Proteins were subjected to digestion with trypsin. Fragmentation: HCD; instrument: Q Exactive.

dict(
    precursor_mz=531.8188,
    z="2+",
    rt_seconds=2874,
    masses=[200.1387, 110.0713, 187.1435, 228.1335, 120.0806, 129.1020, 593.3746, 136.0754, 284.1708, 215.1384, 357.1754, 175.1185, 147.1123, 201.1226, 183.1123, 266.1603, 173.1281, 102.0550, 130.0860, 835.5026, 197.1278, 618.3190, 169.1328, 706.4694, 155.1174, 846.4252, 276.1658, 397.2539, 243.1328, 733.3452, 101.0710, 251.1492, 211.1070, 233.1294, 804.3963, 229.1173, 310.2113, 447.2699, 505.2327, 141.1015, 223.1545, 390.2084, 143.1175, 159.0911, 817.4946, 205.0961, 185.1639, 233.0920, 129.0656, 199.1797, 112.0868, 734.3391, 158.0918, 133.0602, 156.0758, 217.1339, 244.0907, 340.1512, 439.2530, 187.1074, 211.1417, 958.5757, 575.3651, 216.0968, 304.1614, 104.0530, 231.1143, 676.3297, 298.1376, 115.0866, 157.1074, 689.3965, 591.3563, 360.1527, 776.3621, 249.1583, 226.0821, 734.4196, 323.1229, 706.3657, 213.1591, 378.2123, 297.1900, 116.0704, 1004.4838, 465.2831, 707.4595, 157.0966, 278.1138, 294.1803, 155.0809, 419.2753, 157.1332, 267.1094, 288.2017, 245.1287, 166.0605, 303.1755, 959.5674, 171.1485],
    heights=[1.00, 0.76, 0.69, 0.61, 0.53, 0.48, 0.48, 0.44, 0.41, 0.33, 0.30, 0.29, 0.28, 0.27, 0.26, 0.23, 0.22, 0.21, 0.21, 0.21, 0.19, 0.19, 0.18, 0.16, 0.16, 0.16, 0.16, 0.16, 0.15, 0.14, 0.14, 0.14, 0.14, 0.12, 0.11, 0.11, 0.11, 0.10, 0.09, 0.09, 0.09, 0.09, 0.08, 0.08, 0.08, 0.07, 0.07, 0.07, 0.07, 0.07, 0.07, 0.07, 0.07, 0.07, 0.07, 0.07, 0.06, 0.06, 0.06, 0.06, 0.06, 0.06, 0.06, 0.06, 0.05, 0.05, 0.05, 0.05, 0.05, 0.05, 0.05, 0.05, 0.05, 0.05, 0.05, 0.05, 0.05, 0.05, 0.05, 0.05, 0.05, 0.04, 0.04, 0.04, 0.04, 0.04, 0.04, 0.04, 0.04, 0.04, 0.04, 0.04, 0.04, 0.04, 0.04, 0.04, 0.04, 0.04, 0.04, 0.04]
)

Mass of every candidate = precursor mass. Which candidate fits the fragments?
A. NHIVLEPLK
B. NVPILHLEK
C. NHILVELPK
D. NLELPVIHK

D = NLELPVIHK. Matched b and y ions per candidate: 1 for A, 1 for B, 1 for C and 8 for D.

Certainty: firm
Ions assigned: 102.0550 = imm E, 110.0713 = imm H, 129.1020 = y1-H2O, 130.0860 = y1-NH3, 147.1123 = y1, 200.1387 = a2, 211.1070 = b2-NH3, 228.1335 = b2, 266.1603 = y2-H2O, 284.1708 = y2, 297.1900 = y5^2+, 310.2113 = int LPV, 340.1512 = b3-NH3, 357.1754 = b3, 397.2539 = y3, 439.2530 = int ELPV, 447.2699 = int PVIH, 593.3746 = y5, 817.4946 = y7-H2O, 835.5026 = y7